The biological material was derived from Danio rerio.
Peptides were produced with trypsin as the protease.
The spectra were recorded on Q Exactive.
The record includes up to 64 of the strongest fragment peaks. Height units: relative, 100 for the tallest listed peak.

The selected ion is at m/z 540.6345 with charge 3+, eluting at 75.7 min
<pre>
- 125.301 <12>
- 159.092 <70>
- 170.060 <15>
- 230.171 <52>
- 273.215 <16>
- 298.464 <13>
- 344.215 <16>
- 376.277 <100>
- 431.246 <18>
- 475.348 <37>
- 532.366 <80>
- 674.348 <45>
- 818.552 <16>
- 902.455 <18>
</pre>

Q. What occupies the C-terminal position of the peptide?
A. K, that is, lysine.

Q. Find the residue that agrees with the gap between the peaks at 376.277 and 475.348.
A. For a gap of 99.071, the match is valine (V), with residue mass 99.068.

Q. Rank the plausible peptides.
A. [TMT6plex]-NSWGLDWGVK[TMT6plex]
Posterior probability: 99%
Next best: none found

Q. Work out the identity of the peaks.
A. {"376.277": "y1", "475.348": "y2", "532.366": "y3", "344.215": "b1", "431.246": "b2", "674.348": "b4", "902.455": "b6", "159.092": "W immonium", "230.171": "cleaved tag"}